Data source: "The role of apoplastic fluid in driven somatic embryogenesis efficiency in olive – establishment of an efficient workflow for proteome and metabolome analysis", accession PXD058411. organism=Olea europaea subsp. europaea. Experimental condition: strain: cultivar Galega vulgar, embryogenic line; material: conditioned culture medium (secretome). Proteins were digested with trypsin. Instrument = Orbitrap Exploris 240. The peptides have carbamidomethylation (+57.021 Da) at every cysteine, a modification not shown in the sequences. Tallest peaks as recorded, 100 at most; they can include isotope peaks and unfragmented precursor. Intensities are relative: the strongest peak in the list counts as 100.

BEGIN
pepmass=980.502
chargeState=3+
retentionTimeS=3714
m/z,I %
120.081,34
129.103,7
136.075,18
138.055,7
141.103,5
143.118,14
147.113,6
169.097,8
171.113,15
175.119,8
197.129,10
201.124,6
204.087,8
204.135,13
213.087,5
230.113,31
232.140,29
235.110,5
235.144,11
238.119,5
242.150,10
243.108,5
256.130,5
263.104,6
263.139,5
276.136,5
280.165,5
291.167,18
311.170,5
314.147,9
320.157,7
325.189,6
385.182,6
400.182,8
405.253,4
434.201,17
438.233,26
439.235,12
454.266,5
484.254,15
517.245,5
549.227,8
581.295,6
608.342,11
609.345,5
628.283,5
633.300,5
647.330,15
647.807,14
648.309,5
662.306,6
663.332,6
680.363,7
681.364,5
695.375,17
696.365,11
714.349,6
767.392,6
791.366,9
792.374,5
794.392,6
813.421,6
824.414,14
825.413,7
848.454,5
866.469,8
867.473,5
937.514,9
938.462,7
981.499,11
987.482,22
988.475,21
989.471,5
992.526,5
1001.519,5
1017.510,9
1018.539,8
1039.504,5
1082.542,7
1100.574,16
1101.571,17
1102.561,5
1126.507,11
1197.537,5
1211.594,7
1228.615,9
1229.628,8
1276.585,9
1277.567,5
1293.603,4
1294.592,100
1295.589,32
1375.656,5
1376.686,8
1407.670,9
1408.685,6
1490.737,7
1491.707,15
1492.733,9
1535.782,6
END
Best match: AVANQPVSVAVEGGGIDFQLYESGIFSGK 99%
Modifications: none; Chemical formula: C132H203N33O43; Intensity explained: 40%; Bonds covered: 19 of 28; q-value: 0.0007; Organism: Olea europaea; Observed mass: 2938.484 Da; Residues the ladder does not order: A1-V2, N4-Q5, V11-I16, D17-F18, G24-I25
Interpreted peaks: imm. F (120.081) | y_1-H2O (129.103) | imm. Y (136.075) | a_2 (143.118) | y_1 (147.113) | b_2 (171.113) | y_2 (204.135) | b_3 (242.150) | y_3 (291.167) | int ANQ (314.147) | int QPV (325.189) | y_4 (438.233) | y_4 iso1 (439.235) | int PVSVA (454.266) | b_5 (484.254) | b_6 (581.295) | y_6 (608.342) | y_6 iso1 (609.345) | b_7 (680.363) | b_7 iso1 (681.364) | y_7 (695.375) | b_8 (767.392) | y_8 (824.414) | y_8 iso1 (825.413) | b_9-H2O (848.454) | b_9 (866.469) | b_9 iso1 (867.473) | b_10 (937.514) | y_9 (987.482) | y_10-H2O (1082.542) | y_10 (1100.574) | y_10 iso1 (1101.571) | y_11-NH3 (1211.594) | y_11 (1228.615) | y_11 iso1 (1229.628) | y_27-NH3^2+ (1376.686) | y_13 (1490.737)